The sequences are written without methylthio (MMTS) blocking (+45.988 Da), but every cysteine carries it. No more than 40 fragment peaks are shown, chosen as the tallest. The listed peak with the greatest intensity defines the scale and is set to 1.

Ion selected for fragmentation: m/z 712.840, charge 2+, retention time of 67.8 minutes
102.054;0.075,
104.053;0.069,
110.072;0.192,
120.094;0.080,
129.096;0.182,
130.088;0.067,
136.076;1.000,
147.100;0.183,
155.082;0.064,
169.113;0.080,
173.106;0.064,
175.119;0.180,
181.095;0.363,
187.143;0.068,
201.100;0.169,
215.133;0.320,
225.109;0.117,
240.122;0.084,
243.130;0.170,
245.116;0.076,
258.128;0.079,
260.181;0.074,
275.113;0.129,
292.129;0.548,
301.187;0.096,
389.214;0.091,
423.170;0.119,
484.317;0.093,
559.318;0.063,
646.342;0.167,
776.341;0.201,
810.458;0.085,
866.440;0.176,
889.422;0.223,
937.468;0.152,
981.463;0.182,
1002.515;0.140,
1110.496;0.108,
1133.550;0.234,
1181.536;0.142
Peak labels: y3 389.21 | y6 776.34 | y7 889.42 | y8 1002.52 | y9 1133.55 | b2 292.13 | b3 423.17 | y1-NH3 130.09 | imm(E) 102.05 | imm(M) 104.05 | imm(Y) 136.08
Sequences that fit:
- YQMLIEEENQK - 0.99
Mods: none
Formula: C61H97N15O22S
Calculated mass: 1423.6653 Da
Intensity explained: 41%
Bond coverage: 5 of 10
Observed mass: 1423.665 Da
Stretches of unproven order: Y1-Q2, N9-K11
Likely also present: ELAEDGYSGVEVR (2+), giving y1 175.12 | y5 559.32 | y8 866.44 | y9 981.46 | y11 1181.54

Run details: Organism: Gallus gallus. Spleen homogenized in SDS buffer, FASP digestion with trypsin/LysC after TCEP reduction and MMTS alkylation; nanoAcquity UPLC RP-18 160 min gradient, Q Exactive, data-dependent top-12 MS/MS, label-free quantification. Recorded for this sample: strain: specific-pathogen-free White Leghorn; material: spleen; time: 4 days post-infection. The digest was prepared with trypsin. Instrument = Q Exactive.